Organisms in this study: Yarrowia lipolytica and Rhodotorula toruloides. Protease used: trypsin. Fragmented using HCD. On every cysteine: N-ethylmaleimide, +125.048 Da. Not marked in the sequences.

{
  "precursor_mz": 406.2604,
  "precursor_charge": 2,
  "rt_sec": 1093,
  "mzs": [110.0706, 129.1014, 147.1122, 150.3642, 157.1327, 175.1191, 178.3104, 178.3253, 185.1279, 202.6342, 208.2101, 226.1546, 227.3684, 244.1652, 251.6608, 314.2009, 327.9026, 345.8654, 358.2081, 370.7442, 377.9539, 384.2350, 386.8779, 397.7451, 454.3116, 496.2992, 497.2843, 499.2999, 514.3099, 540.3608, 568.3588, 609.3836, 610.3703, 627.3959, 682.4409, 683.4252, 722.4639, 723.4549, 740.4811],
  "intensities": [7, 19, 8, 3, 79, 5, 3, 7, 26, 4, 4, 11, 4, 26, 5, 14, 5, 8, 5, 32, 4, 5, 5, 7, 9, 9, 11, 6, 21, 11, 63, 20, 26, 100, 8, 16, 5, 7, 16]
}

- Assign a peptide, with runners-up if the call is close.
  ALIRNPK (secure)

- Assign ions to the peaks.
  147.1122: y1 +K
244.1652: y2 +P
358.2081: y3 +N
514.3099: y4 +R
627.3959: y5 +I
314.2009: y5 2+
740.4811: y6 +L
370.7442: y6 2+
185.1279: b2 +AL
454.3116: b4 +IR
568.3588: b5 +N
129.1014: y1-H2O
226.1546: y2-H2O
496.2992: y4-H2O
497.2843: y4-NH3
610.3703: y5-NH3
723.4549: y6-NH3
157.1327: a2
540.3608: a5
397.7451: precursor-NH3 2+
384.2350: internal IRN